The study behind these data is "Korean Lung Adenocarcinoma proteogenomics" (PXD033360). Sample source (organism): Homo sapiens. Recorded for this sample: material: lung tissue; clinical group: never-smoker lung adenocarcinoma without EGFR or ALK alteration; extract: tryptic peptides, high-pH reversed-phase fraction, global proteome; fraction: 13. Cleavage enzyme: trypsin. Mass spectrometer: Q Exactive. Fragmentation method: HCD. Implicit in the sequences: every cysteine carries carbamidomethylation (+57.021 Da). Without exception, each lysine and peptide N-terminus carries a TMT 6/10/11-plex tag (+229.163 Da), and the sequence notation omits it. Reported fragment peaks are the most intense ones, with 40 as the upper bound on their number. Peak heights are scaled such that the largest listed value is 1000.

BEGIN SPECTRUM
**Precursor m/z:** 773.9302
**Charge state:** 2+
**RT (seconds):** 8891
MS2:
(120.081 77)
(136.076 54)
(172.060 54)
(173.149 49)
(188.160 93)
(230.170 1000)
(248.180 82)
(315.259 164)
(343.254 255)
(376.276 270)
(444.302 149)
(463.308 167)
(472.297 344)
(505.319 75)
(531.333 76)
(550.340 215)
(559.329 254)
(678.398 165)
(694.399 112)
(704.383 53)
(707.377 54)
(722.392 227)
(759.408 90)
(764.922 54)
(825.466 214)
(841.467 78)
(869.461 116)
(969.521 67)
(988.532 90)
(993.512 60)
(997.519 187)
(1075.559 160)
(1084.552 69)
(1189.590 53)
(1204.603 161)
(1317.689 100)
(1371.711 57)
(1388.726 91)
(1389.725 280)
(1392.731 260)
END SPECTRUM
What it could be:
1) LESYFQSSK - 99%
Formula: C65[13C]8H113N13[15N]2O21 | Monoisotopic mass: 1545.8445 Da | Matched intensity: 77% | Backbone bonds with an ion: 8 of 8 | Source protein: E3 ubiquitin-protein ligase DTX3L (DTX3L, Q8TDB6) | Residues: 26-34 | Order taken from the database: none
Explained peaks:
- tag ion, 230.170
- b2+, 472.297
- y1+, 376.276
- b1+, 343.254
- b3+, 559.329
- b4+, 722.392
- y3+, 550.340
- y5+, 825.466
- b6+, 997.519
- y2+, 463.308
- y4+, 678.398
- a1+, 315.259
- y8+, 1204.603
- y7+, 1075.559
- a2+, 444.302
- b5+, 869.461
- a4+, 694.399
- y6+, 988.532
- a5+, 841.467
- imm. F, 120.081
- a3+, 531.333
- b7+, 1084.552
- a6+, 969.521
- imm. Y, 136.076
- parent-H2O++, 764.922
- b4-H2O+, 704.383